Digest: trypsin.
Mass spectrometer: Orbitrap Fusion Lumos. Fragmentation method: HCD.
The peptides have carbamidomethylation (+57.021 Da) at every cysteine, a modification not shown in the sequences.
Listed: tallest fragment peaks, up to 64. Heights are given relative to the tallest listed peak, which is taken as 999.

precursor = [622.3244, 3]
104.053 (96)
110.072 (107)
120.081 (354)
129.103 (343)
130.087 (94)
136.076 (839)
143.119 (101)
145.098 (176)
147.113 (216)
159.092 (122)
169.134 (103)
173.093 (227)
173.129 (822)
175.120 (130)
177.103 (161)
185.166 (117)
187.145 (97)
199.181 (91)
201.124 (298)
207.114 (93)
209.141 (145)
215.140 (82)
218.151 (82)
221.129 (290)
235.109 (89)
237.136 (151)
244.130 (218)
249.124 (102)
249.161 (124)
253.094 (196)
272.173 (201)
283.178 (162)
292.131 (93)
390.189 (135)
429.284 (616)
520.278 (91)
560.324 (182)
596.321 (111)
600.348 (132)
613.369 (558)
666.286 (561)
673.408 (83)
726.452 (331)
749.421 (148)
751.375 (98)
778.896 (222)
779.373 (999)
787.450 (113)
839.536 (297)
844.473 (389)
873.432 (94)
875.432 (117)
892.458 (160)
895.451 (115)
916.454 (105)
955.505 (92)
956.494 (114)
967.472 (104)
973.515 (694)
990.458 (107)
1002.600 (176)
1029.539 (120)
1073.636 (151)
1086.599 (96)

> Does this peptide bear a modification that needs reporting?
None.

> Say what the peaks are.
* 147.113 = y1
* 429.284 = y4
* 560.324 = y5
* 673.408 = y6
* 787.450 = y7
* 844.473 = y8
* 973.515 = y9
* 1086.599 = y10
* 600.348 = y11 2+
* 253.094 = b2
* 666.286 = b6
* 779.373 = b7
* 390.189 = b7 2+
* 892.458 = b8
* 129.103 = y1-H2O
* 130.087 = y1-NH3
* 955.505 = y9-H2O
* 956.494 = y9-NH3
* 875.432 = b8-NH3
* 751.375 = a7
* 283.178 = internal-PGK
* 104.053 = M immonium
* 110.072 = H immonium

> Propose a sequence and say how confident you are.
DHGLENLIEGNLMPGKK, probability 0.99

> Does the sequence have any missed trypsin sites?
The sequence shows 1: after K16.

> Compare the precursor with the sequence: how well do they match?
Error 0.0 ppm vs. calculated m/z 622.3244.